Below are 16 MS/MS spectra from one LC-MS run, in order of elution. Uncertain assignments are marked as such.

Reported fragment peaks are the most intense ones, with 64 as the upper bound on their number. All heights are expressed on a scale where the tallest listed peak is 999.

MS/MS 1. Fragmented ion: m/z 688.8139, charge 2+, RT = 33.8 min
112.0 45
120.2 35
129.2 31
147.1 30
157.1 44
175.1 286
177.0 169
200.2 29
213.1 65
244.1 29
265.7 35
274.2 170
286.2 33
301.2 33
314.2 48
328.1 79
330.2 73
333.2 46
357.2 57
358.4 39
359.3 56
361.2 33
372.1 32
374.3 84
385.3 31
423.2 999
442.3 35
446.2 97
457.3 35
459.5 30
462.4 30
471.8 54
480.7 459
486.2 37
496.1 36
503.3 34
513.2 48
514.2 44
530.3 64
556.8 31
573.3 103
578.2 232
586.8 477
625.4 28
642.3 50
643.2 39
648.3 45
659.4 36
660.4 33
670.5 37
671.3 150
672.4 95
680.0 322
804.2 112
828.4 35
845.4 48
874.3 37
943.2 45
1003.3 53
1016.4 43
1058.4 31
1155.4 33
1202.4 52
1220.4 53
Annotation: nothing assigned
Call: no peptide assigned
Precursor neutral mass: 1375.613 Da

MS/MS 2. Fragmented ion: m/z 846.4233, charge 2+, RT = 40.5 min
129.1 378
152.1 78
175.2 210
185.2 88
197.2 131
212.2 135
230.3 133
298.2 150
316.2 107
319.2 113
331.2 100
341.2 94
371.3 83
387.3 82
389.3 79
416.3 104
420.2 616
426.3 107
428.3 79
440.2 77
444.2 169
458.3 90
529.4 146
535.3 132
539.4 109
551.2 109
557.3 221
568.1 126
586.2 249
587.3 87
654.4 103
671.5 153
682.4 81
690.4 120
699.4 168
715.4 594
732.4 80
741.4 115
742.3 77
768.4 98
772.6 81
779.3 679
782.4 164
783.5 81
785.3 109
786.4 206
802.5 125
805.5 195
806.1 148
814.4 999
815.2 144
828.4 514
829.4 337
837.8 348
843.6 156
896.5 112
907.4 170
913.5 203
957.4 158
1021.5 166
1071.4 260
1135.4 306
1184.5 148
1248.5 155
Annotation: 175.2 (y1+ +R), 319.2 (y3+ +GS), 420.2 (y4+ +T), 535.3 (y5+ +D), 682.4 (y6+ +M[Oxidation]), 779.3 (y7+ +P), 907.4 (y8+ +Q), 1021.5 (y9+ +N), 1135.4 (y10+ +N), 1248.5 (y11+ +L), 782.4 (y14++ +TTL), 230.3 (b2+ +KT), 331.2 (b3+ +T), 444.2 (b4+ +L), 557.3 (b5+ +L), 671.5 (b6+ +N), 785.3 (b7+ +N), 913.5 (b8+ +Q), 212.2 (b2-H2O+), 426.3 (b4-H2O+), 539.4 (b5-H2O+), 654.4 (b6-NH3+), 768.4 (b7-NH3+), 896.5 (b8-NH3+), 416.3 (a4+), 529.4 (a5+), 837.8 (precursor-H2O++)
Call: KTTLLNNQPM[Oxidation]DTGSR
How sure: high, 99%
Could also be: n/a
PTMs: oxidation on M10 | Calculated monoisotopic mass: 1690.8308 Da | Explained intensity: 43% | Bond coverage: 13 of 14 | Protein: Uncharacterized protein (SPN3US_0169, G5DER2) | Position in protein: 444-458 | Organism: Salmonella phage | Precursor neutral mass: 1690.832 Da | Order not shown by the fragments: G13-S14

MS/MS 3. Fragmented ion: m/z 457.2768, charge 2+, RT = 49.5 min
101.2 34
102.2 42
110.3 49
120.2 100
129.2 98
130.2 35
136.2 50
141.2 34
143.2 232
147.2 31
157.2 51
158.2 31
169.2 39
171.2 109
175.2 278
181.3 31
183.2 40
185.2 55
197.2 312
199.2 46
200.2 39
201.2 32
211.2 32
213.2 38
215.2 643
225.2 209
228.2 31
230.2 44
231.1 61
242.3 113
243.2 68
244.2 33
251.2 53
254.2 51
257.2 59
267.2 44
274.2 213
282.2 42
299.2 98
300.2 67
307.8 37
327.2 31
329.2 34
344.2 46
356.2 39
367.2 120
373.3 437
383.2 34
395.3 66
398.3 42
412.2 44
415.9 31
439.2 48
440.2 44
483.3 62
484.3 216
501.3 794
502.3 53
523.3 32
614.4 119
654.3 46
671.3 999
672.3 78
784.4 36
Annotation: 175.2 (y1+ +R), 274.2 (y2+ +V), 373.3 (y3+ +V), 501.3 (y4+ +Q), 614.4 (y5+ +L), 671.3 (y6+ +G), 300.2 (b3+ +ELG), 257.2 (y2-NH3+), 356.2 (y3-NH3+), 484.3 (y4-NH3+), 225.2 (b2-H2O+), 282.2 (b3-H2O+), 395.3 (b4-H2O+), 523.3 (b5-H2O+), 215.2 (a2+), 502.3 (y4+ M+1), 672.3 (y6+ M+1)
Call: ELGLQVVR
How sure: high, 99%
Could also be: n/a
PTMs: none | Calculated monoisotopic mass: 912.5393 Da | Explained intensity: 61% | Bond coverage: 6 of 7 | Precursor neutral mass: 912.539 Da | Order not shown by the fragments: E1-L2

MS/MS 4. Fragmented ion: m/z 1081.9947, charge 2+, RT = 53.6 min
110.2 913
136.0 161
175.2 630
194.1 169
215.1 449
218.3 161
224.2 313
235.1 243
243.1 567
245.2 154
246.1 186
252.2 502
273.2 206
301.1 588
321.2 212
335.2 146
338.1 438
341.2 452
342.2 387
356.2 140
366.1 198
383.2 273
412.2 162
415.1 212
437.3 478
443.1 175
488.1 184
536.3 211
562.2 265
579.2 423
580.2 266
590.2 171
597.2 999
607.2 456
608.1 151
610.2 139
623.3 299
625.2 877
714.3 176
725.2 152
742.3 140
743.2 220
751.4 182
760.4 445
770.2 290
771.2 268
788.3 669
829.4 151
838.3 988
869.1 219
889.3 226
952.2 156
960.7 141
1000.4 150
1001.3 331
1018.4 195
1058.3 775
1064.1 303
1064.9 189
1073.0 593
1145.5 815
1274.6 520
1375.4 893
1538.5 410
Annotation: 175.2 (y1+ +R), 338.1 (y2+ +Y), 437.3 (y3+ +V), 536.3 (y4+ +V), 623.3 (y5+ +S), 751.4 (y6+ +Q), 838.3 (y7+ +S), 1001.3 (y8+ +Y), 1058.3 (y9+ +G), 1145.5 (y10+ +S), 1274.6 (y11+ +E), 1375.4 (y12+ +T), 1538.5 (y13+ +Y), 960.7 (y16++ +MNH), 243.1 (b2+ +EL), 488.1 (b4+ +MN), 625.2 (b5+ +H), 788.3 (b6+ +Y), 889.3 (b7+ +T), 1018.4 (b8+ +E), 321.2 (y2-NH3+), 829.4 (y14-H2O++), 356.2 (b3-H2O+), 607.2 (b5-H2O+), 770.2 (b6-H2O+), 1000.4 (b8-H2O+), 215.1 (a2+), 597.2 (a5+), 1073.0 (precursor-H2O++), 110.2 (imm H), 136.0 (imm Y)
Call: ELMNHYTESGYSQSVVYR
How sure: high, 99%
Could also be: n/a
PTMs: none | Calculated monoisotopic mass: 2161.9739 Da | Explained intensity: 64% | Bond coverage: 15 of 17 | Protein: Uncharacterized protein (SPN3US_0025, G5DEB8) | Position in protein: 22-39 | Organism: Salmonella phage | Precursor neutral mass: 2161.975 Da | Order not shown by the fragments: E1-L2, M3-N4

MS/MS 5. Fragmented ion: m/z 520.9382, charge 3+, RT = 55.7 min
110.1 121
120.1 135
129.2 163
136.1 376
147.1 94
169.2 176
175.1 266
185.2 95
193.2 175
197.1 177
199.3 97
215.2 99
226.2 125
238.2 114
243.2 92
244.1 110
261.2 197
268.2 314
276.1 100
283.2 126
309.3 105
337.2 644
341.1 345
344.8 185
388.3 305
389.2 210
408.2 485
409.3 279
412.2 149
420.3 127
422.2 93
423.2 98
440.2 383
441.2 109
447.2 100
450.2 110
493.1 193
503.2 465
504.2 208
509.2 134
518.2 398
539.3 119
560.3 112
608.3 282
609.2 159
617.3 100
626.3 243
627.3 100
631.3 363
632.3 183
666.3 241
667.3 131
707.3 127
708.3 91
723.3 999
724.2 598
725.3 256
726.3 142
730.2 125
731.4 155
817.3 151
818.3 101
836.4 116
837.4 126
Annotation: 175.1 (y1+ +R), 388.3 (y3+ +NV), 503.2 (y4+ +D), 666.3 (y5+ +Y), 723.3 (y6+ +G), 836.4 (y7+ +I), 731.4 (y13++), 197.1 (b2+ +VP), 440.2 (b4+ +QD), 539.3 (b5+ +V), 626.3 (b6+ +S), 422.2 (b4-H2O+), 423.2 (b4-NH3+), 608.3 (b6-H2O+), 707.3 (b7-H2O+), 169.2 (a2+), 412.2 (a4+), 136.1 (imm Y), 441.2 (b4+ M+1), 504.2 (y4+ M+1), 627.3 (b6+ M+1), 667.3 (y5+ M+1), 724.2 (y6+ M+1)
Call: VPQDVSVIGYDNVR
How sure: high, 99%
Could also be: n/a
PTMs: none | Calculated monoisotopic mass: 1559.7944 Da | Explained intensity: 44% | Bond coverage: 11 of 13 | Precursor neutral mass: 1559.793 Da | Order not shown by the fragments: Q3-D4, N12-V13

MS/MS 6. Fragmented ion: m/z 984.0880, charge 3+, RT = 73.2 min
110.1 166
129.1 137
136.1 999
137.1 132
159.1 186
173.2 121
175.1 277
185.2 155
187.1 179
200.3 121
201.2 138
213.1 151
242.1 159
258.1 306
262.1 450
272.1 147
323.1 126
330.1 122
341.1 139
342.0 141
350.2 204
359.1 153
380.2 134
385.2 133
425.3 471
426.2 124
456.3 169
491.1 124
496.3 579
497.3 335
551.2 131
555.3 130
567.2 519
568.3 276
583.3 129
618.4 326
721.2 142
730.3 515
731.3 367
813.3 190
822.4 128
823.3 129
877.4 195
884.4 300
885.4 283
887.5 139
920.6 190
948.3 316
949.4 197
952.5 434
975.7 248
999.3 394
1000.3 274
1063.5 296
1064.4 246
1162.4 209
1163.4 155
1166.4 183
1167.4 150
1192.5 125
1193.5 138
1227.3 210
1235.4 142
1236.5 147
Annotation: 175.1 (y1+ +R), 262.1 (y2+ +S), 425.3 (y3+ +Y), 213.1 (y3++), 496.3 (y4+ +A), 567.2 (y5+ +A), 730.3 (y6+ +Y), 877.4 (y7+ +M[Oxidation]), 948.3 (y8+ +A), 1063.5 (y9+ +D), 187.1 (b2+ +DA), 350.2 (b3+ +Y), 721.2 (b6+ +SFH), 822.4 (b7+ +T), 1166.4 (b10+ +SQE), 1192.5 (b20++), 1235.4 (b11-H2O+), 1236.5 (b11-NH3+), 159.1 (a2+), 110.1 (imm H), 136.1 (imm Y), 426.2 (y3+ M+1), 949.4 (y8+ M+1), 1064.4 (y9+ M+1), 1167.4 (b10+ M+1)
Call: DAYSFHTSQESLQETYDAM[Oxidation]YAAYSR
How sure: high, 99%
Could also be: n/a
PTMs: oxidation on M19 | Calculated monoisotopic mass: 2949.2399 Da | Explained intensity: 48% | Bond coverage: 14 of 24 | Precursor neutral mass: 2949.242 Da | Order not shown by the fragments: D1-A2, S4-H6, S8-E10, S11-Y16

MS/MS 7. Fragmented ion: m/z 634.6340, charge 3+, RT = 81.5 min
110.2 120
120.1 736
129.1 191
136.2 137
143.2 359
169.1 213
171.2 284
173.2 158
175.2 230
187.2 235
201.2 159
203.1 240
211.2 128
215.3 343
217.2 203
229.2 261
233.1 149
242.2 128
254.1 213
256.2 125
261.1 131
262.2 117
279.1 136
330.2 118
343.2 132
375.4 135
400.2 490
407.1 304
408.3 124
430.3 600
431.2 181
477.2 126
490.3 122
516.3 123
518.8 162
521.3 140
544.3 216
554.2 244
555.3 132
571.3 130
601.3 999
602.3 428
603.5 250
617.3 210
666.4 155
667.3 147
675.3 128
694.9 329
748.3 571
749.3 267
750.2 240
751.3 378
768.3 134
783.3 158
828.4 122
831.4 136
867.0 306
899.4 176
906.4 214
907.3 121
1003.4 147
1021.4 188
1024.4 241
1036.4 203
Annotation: 175.2 (y1+ +R), 430.3 (y4+ +PAS), 544.3 (y5+ +N), 601.3 (y6+ +G), 748.3 (y7+ +F), 906.4 (y9+ +GT), 1021.4 (y10+ +D), 675.3 (y13++ +LTL), 279.1 (b2+ +M[Oxidation]M), 407.1 (b3+ +Q), 554.2 (b4+ +F), 768.3 (b6+ +LT), 751.3 (b6-NH3+), 120.1 (imm F), 431.2 (y4+ M+1), 602.3 (y6+ M+1), 749.3 (y7+ M+1), 907.3 (y9+ M+1)
Call: M[Oxidation]MQFLTLDGTFGNPASR
How sure: medium, 65%
Could also be: MM[Oxidation]QFLTLDGTFGNPASR [very low, 35%]
Localization is not certain.
Precursor neutral mass: 1900.880 Da

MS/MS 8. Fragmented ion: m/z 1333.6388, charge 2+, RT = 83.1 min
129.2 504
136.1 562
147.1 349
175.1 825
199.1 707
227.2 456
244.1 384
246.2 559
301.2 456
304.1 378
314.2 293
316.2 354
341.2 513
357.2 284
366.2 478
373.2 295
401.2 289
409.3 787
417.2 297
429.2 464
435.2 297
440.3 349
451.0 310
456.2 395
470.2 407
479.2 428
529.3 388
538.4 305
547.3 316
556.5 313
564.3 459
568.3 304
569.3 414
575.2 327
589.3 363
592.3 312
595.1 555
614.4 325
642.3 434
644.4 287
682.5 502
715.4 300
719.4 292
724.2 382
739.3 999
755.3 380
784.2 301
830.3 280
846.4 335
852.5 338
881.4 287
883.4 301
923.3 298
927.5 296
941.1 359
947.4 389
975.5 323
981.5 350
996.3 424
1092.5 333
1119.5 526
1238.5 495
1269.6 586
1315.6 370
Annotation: 147.1 (y1+ +K), 246.2 (y2+ +V), 409.3 (y3+ +Y), 538.4 (y4+ +E), 595.1 (y5+ +G), 682.5 (y6+ +S), 739.3 (y7+ +G), 852.5 (y8+ +L), 981.5 (y9+ +E), 1238.5 (y11+ +KE), 1119.5 (y20++), 227.2 (b2+ +LL), 314.2 (b3+ +S), 429.2 (b4+ +D), 592.3 (b5+ +Y), 755.3 (b6+ +Y), 129.2 (y1-H2O+), 923.3 (b8-H2O+), 199.1 (a2+), 401.2 (a4+), 136.1 (imm Y)
Call: LLSDYYGESVDSVKEELGSGEYVK
How sure: high, 99%
Could also be: n/a
PTMs: none | Calculated monoisotopic mass: 2665.2647 Da | Explained intensity: 39% | Bond coverage: 15 of 23 | Protein: Uncharacterized protein (SPN3US_0018, G5DEB1) | Position in protein: 720-743 | Organism: Salmonella phage | Precursor neutral mass: 2665.263 Da | Order not shown by the fragments: G7-V13, K14-E15

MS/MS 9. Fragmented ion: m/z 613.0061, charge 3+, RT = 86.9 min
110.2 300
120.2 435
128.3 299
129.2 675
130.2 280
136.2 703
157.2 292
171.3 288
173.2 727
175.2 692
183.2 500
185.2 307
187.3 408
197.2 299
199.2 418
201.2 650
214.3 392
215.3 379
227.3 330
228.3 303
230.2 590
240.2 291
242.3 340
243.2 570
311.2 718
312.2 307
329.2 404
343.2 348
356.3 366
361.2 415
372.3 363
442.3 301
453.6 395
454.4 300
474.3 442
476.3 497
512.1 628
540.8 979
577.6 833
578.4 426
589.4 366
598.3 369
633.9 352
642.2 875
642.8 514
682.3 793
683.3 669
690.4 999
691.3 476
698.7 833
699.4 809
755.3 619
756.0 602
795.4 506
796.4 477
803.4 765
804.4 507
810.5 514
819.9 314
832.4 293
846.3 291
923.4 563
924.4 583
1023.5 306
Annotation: 175.2 (y1+ +R), 361.2 (y3+ +AD), 474.3 (y4+ +L), 682.3 (y6+ +AH), 795.4 (y7+ +L), 923.4 (y8+ +Q), 512.1 (y9++ +V), 577.6 (y10++ +M), 642.2 (y11++ +E), 698.7 (y12++ +L), 755.3 (y13++ +L), 201.2 (b2+ +VT), 329.2 (b3+ +Q), 442.3 (b4+ +L), 832.4 (b15++), 157.2 (y1-H2O+), 173.2 (a2+), 110.2 (imm H)
Call: VTQLLEMVQLAHLADR
How sure: high, 99%
Could also be: n/a
PTMs: none | Calculated monoisotopic mass: 1835.9928 Da | Explained intensity: 32% | Bond coverage: 12 of 15 | Precursor neutral mass: 1835.996 Da | Order not shown by the fragments: V1-T2, A11-H12, A14-D15

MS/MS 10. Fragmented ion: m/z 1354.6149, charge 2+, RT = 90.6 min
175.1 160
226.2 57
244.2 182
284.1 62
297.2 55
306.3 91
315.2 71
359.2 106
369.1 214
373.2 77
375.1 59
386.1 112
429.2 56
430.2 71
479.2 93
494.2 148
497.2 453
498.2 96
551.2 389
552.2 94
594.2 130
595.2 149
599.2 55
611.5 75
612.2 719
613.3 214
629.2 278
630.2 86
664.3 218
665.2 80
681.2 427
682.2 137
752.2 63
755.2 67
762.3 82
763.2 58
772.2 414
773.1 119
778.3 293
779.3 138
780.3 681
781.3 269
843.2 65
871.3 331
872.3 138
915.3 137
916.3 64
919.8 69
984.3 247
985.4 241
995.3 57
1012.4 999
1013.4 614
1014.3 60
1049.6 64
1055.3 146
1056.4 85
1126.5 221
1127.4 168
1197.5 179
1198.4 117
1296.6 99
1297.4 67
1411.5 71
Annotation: 175.1 (y1+ +R), 306.3 (y2+ +M), 494.2 (y4+ +GM), 551.2 (y5+ +G), 664.3 (y6+ +L), 778.3 (y7+ +N), 915.3 (y8+ +H), 1012.4 (y9+ +P), 1126.5 (y10+ +N), 1197.5 (y11+ +A), 1296.6 (y12+ +V), 1411.5 (y13+ +D), 369.1 (b4+), 497.2 (b5+ +Q), 612.2 (b6+ +D), 772.2 (b7+ +C[Carbamidomethyl]), 871.3 (b8+ +V), 984.3 (b9+ +L), 1055.3 (b10+ +A), 479.2 (b5-H2O+), 594.2 (b6-H2O+), 595.2 (b6-NH3+), 755.2 (b7-NH3+), 226.2 (a3+), 843.2 (a8+), 498.2 (b5+ M+1), 552.2 (y5+ M+1), 613.3 (b6+ M+1), 665.2 (y6+ M+1), 773.1 (b7+ M+1), 779.3 (y7+ M+1), 872.3 (b8+ M+1), 916.3 (y8+ M+1), 1013.4 (y9+ M+1), 1056.4 (b10+ M+1), 1127.4 (y10+ M+1), 1198.4 (y11+ M+1)
Call: [Gln->pyro-Glu]-QAADQDC[Carbamidomethyl]VLALEDVANPHNLGGMMR
How sure: high, 99%
Could also be: n/a
PTMs: cyclisation to pyroglutamate on the N-terminus and carbamidomethylation on C7 | Calculated monoisotopic mass: 2707.2153 Da | Explained intensity: 69% | Bond coverage: 19 of 24 | Precursor neutral mass: 2707.215 Da | Order not shown by the fragments: Q1-D4, L11-E12, G22-M23

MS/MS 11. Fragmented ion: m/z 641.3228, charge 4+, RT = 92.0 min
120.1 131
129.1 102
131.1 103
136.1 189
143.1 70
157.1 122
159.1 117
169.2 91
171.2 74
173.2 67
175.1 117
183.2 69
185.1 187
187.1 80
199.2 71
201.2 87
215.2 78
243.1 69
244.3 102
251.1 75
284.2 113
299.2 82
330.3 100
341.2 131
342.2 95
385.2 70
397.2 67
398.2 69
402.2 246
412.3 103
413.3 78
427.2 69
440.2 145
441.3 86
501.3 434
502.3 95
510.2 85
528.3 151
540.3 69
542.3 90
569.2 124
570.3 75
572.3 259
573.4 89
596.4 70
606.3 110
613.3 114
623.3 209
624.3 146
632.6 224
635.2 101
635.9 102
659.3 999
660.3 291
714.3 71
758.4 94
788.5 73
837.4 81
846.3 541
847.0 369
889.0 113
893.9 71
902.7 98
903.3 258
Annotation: 175.1 (y1+ +R), 402.2 (y3+ +NI), 501.3 (y4+ +V), 251.1 (y4++), 572.3 (y5+ +A), 659.3 (y6+ +S), 330.3 (y6++), 758.4 (y7+ +V), 185.1 (b2+ +SP), 284.2 (b3+ +V), 341.2 (b4+ +G), 440.2 (b5+ +V), 569.2 (b6+ +E), 846.3 (b15++), 385.2 (y3-NH3+), 714.3 (b7-H2O+), 837.4 (b15-H2O++), 893.9 (b16-H2O++), 157.1 (a2+ or y1-H2O+), 136.1 (imm Y), 502.3 (y4+ M+1), 573.4 (y5+ M+1), 660.3 (y6+ M+1)
Call: SPVGVEYDDTERLDDLVSAVNIR
How sure: high, 99%
Could also be: n/a
PTMs: none | Calculated monoisotopic mass: 2561.2609 Da | Explained intensity: 51% | Bond coverage: 12 of 22 | Protein: Putative major capsid protein (SPN3US_0075, G5DEG8) | Position in protein: 474-496 | Organism: Salmonella phage | Precursor neutral mass: 2561.262 Da | Order not shown by the fragments: S1-P2, Y7-D15, N21-I22

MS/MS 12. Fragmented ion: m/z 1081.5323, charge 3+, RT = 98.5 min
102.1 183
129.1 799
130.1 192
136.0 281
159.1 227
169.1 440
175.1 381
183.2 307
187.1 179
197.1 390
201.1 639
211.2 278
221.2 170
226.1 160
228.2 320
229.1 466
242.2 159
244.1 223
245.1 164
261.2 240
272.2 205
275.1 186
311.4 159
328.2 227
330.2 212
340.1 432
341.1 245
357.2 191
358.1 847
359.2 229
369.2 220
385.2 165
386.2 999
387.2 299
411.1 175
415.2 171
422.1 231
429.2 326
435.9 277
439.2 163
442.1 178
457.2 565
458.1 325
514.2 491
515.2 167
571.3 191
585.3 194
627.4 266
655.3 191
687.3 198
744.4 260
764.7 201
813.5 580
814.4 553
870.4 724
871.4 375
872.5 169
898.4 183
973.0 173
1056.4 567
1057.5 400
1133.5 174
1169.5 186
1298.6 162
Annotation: 175.1 (y1+ +R), 386.2 (y3+ +PN), 514.2 (y4+ +K), 627.4 (y5+ +I), 435.9 (y7++ +GW), 1056.4 (y8+ +W), 1169.5 (y9+ +I), 1298.6 (y10+ +E), 229.1 (b2+ +EV), 358.1 (b3+ +E), 457.2 (b4+ +V), 585.3 (b5+ +K), 973.0 (b17++), 369.2 (y3-NH3+), 439.2 (b4-H2O+), 102.1 (a1+), 201.1 (a2+), 330.2 (a3+), 429.2 (a4+), 813.5 (y6+ or y13++), 870.4 (y7+ or y14++), 898.4 (b8+ or y15++), 159.1 (imm W), 359.2 (b3+ M+1), 387.2 (y3+ M+1), 515.2 (y4+ M+1), 1057.5 (y8+ M+1)
Call: EVEVKPTDQM[Oxidation]C[Carbamidomethyl]NGLPVMEIWGWIKPNR
How sure: low, 60%
Could also be: EVEVKPTDQMC[Carbamidomethyl]NGLPVM[Oxidation]EIWGWIKPNR [low, 40%]
Localization is not certain.
Protein: Putative virion structural protein 23 (SPN3US_0245, G5DEY8) | Position in protein: 107-133 | Organism: Salmonella phage | Precursor neutral mass: 3241.575 Da

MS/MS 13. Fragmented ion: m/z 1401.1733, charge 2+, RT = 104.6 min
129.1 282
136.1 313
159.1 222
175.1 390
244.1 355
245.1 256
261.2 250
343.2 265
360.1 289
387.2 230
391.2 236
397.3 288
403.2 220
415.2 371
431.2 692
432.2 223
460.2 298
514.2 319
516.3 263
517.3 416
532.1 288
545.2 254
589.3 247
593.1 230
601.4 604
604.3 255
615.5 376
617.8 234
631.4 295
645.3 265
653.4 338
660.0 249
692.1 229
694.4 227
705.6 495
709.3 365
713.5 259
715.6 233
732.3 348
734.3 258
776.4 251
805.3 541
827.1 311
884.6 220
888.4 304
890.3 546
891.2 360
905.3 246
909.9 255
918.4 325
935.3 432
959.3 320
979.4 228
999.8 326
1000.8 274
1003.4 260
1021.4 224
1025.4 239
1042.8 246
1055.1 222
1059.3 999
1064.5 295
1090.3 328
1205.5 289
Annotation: 517.3 (y5+), 604.3 (y6+ +S), 705.6 (y7+ +T), 776.4 (y8+ +A), 890.3 (y9+ +N), 1003.4 (y10+ +I), 1090.3 (y11+ +S), 1205.5 (y12+ +D), 660.0 (y13++ +L), 709.3 (b6+), 935.3 (b8+ +LI), 1064.5 (b9+ +E), 129.1 (y1-H2O+), 593.1 (b5-NH3+), 692.1 (b6-NH3+), 805.3 (b7-NH3+), 918.4 (b8-NH3+), 891.2 (y9+ M+1)
Call: QFSSC[Carbamidomethyl]VLIEC[Carbamidomethyl]GDSLDSINATSSAIVK
How sure: fairly high, 90%
Could also be: n/a
PTMs: carbamidomethylation on C5 and carbamidomethylation on C10 | Calculated monoisotopic mass: 2800.3259 Da | Explained intensity: 30% | Bond coverage: 12 of 25 | Precursor neutral mass: 2800.332 Da | Order not shown by the fragments: Q1-V6, C10-S13, S22-K26

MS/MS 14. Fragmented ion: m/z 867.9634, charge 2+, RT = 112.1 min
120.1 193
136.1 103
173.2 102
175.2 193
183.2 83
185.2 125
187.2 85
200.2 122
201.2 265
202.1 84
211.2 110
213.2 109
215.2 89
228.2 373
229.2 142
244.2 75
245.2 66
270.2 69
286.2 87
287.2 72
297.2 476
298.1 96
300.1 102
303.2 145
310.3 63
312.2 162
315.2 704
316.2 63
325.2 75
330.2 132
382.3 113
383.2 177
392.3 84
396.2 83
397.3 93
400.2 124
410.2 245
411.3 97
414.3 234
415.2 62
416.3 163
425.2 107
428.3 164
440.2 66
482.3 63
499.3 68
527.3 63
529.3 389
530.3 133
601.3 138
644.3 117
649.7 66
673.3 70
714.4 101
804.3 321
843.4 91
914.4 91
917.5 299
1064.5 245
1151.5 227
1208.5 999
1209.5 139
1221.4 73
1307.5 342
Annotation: 175.2 (y1+ +R), 303.2 (y2+ +Q), 416.3 (y3+ +I), 529.3 (y4+ +L), 644.3 (y5+ +D), 804.3 (y6+ +C[Carbamidomethyl]), 917.5 (y7+ +I), 1064.5 (y8+ +F), 1151.5 (y9+ +S), 1208.5 (y10+ +G), 1307.5 (y11+ +V), 228.2 (b2+ +IN), 315.2 (b3+ +S), 428.3 (b4+ +L), 527.3 (b5+ +V), 286.2 (y2-NH3+), 211.2 (b2-NH3+), 297.2 (b3-H2O+), 410.2 (b4-H2O+), 914.4 (b9-NH3+), 200.2 (a2+), 400.2 (a4+), 499.3 (a5+), 120.1 (imm F), 530.3 (y4+ M+1), 1209.5 (y10+ M+1)
Call: INSLVGSFIC[Carbamidomethyl]DLIQR
How sure: high, 99%
Could also be: n/a
PTMs: carbamidomethylation on C10 | Calculated monoisotopic mass: 1733.9134 Da | Explained intensity: 63% | Bond coverage: 13 of 14 | Precursor neutral mass: 1733.912 Da | Order not shown by the fragments: I1-N2

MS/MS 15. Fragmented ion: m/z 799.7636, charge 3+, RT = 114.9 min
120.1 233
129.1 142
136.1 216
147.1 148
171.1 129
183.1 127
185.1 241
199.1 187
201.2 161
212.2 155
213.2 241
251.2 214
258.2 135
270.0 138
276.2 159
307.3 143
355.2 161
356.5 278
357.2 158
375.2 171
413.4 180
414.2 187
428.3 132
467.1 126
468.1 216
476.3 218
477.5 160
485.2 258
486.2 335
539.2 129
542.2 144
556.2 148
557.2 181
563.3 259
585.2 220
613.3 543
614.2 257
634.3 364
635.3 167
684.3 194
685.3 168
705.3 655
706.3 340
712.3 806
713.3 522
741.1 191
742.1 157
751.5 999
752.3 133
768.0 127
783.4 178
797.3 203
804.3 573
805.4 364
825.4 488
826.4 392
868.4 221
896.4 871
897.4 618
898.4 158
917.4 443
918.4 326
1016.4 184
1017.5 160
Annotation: 147.1 (y1+ +K), 276.2 (y2+ +E), 375.2 (y3+ +V), 476.3 (y4+ +T), 563.3 (y5+ +S), 634.3 (y6+ +A), 705.3 (y7+ +A), 804.3 (y8+ +V), 917.4 (y9+ +L), 1016.4 (y10+ +V), 414.2 (b3+ +HIY), 485.2 (b4+ +A), 613.3 (b5+ +Q), 307.3 (b5++), 712.3 (b6+ +V), 825.4 (b7+ +I), 413.4 (b7++), 896.4 (b8+ +A), 467.1 (b4-H2O+), 585.2 (a5+), 684.3 (a6+), 357.2 (y3-H2O+ or b6++), 797.3 (b15++ or a7+), 136.1 (imm Y), 614.2 (b5+ M+1), 635.3 (y6+ M+1), 706.3 (y7+ M+1), 805.4 (y8+ M+1), 897.4 (b8+ M+1), 918.4 (y9+ M+1)
Call: HIYAQVIAPNGSEVLVAASTVEK at M+1
How sure: fairly high, 90%
Could also be: n/a
PTMs: none | Calculated monoisotopic mass: 2395.2747 Da | Explained intensity: 57% | Bond coverage: 16 of 22 | Precursor neutral mass: 2396.269 Da (M+1 peak) | Order not shown by the fragments: H1-Y3, P9-E13

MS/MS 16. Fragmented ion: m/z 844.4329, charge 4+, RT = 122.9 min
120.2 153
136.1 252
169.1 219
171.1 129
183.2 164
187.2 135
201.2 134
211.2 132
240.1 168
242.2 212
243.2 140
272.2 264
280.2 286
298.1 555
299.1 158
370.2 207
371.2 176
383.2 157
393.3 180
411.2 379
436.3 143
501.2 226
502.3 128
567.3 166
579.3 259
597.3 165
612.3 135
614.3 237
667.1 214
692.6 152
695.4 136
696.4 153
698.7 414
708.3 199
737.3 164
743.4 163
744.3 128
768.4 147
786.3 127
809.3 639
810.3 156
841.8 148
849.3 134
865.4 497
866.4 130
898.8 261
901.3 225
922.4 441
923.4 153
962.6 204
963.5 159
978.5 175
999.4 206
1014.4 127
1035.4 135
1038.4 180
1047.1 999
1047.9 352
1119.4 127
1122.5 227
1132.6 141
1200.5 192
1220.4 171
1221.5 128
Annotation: 272.2 (y2+ +PR), 695.4 (y5+ +YLF), 768.4 (y13++), 841.8 (y14++ +F), 898.8 (y15++ +L), 1047.1 (y18++ +PAE), 698.7 (y18+++), 242.2 (b2+ +LQ), 370.2 (b3+ +Q), 501.2 (b4+ +M), 614.3 (b5+ +L), 743.4 (b6+ +E), 999.4 (b8+ +QQ), 597.3 (b5-NH3+), 120.2 (imm F), 136.1 (imm Y)
Call: LQQMLEQQLGLPAELFESVTGHTEYLFPR
How sure: high, 99%
Could also be: n/a
PTMs: none | Calculated monoisotopic mass: 3373.7017 Da | Explained intensity: 30% | Bond coverage: 12 of 28 | Protein: Uncharacterized protein (SPN3US_0257, G5DF00) | Position in protein: 167-195 | Organism: Salmonella phage | Precursor neutral mass: 3373.702 Da | Order not shown by the fragments: L1-Q2, L9-L11, P12-E14, E17-E24, Y25-F27, P28-R29

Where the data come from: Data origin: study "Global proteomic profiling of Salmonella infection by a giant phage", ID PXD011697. Sample organism: Salmonella phage SPN3US. Sample details: material: cells; medium: M9CA medium with glucose. The protein sample was treated with trypsin for digestion. Instrument used: Orbitrap Fusion Lumos. Fragment m/z values are accurate only to about 0.5.